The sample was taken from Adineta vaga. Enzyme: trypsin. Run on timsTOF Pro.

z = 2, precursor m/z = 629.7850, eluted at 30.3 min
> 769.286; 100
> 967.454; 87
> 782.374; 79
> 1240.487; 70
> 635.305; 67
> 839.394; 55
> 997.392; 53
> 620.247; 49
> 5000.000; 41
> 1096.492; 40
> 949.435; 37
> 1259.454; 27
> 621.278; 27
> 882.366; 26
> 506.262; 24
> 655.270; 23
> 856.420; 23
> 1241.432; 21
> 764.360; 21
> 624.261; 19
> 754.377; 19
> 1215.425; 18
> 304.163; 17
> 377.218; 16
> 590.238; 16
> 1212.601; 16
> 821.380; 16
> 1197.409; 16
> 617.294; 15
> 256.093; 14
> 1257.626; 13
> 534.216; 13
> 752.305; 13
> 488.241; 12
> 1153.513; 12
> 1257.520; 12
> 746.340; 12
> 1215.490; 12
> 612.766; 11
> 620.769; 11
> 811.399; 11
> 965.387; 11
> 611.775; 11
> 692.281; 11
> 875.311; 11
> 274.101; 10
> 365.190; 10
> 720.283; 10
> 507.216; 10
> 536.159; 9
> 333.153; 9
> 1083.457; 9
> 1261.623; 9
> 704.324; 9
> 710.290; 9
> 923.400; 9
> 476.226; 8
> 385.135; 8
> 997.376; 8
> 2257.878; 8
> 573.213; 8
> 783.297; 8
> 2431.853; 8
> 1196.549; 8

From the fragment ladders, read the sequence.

Precursor (2+) at m/z 629.7850: neutral mass 1257.555 Da.

For the b series, read from the N-terminus and start from a proton (1.007):
b? 377.218: +376.211 = a gap of unknown composition
b? 506.262: +129.044 = E
b? 635.305: +129.043 = E
b? 782.374: +147.069 = F
b? 839.394: +57.020 = G
b? 967.454: +128.060 = Q
b? 1096.492: +129.038 = E
b? 1153.513: +57.021 = G
From the last b ion up to MH+ less water: 87.04 = S

The steps fix {376.211}EEFGQEGS, where a mass stands for residues that they leave open.

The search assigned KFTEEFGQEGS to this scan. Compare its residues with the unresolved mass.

Gap 376.211 -> KFT (376.211)
Peptide mass: 1257.551 Da (calculated).

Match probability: 0.99
Ion assignments:
y3-H2O 274.101
FGQ internal 333.153
b3 377.218
b4 506.262
b5-H2O 617.294
precursor-NH3 2+ 621.278
y6 624.261
b5 635.305
a6 754.377
b6-H2O 764.360
b6 782.374
a7 811.399
b7-H2O 821.380
b7 839.394
b8-H2O 949.435
y9-H2O 965.387
b8 967.454
b9 1096.492
b10 1153.513